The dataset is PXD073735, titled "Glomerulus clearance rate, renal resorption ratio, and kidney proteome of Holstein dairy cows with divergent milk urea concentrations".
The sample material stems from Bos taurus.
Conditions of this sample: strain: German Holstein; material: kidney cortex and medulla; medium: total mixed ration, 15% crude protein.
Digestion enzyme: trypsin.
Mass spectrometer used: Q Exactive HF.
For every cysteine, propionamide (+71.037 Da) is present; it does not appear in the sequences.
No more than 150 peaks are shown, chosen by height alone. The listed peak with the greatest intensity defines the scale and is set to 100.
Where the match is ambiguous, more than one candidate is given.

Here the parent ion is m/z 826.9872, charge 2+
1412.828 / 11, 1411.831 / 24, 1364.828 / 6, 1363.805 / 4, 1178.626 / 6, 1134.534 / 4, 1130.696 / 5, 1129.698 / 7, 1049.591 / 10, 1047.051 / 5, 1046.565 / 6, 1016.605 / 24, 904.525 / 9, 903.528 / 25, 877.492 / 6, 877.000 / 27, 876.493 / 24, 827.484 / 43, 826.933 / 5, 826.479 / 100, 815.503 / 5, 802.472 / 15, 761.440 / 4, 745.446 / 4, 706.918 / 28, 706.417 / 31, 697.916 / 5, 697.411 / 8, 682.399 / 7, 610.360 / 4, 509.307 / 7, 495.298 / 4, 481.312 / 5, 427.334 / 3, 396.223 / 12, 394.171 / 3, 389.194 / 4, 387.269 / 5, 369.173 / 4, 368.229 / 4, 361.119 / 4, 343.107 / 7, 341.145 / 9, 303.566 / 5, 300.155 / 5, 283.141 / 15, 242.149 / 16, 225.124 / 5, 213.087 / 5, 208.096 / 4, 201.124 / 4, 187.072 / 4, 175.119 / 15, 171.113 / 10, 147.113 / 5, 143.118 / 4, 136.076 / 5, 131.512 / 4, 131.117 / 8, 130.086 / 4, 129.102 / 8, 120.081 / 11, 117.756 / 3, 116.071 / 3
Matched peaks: 706.417 [y15++], 706.918 [y15++ 13C], 903.528 [y9], 1016.605 [y10], 1411.831 [y15], 242.149 [b2], 802.472 [y8], 175.119 [y1], 283.141 [int. QPG], 396.223 [b4], 1412.828 [y15 13C], 904.525 [y9 13C], 697.411 [y15-H2O++], 509.307 [int. PGGALL], 1129.698 [y11], 225.124 [b2-NH3], 1130.696 [y11 13C], 697.916 [y15-H2O++ 13C], 761.440 [y16-H2O++], 368.229 [a4], 745.446 [y7]
Suggested sequence: LQPGGALLTGTGSVLLR - 0.99
Molecular formula: C73H129N21O22; Calculated mass: 1651.9621 Da; Cleavages seen: 8 of 16; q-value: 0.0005; Protein: Peroxisomal ATPase PEX6 (PEX6, A0AAA9S9G0); Protein positions: 453-469; Species: Bos taurus; Precursor neutral mass: 1651.960 Da; Order not fixed by the main ion series: L1-Q2, P3-G4, G5-A6, T11-L16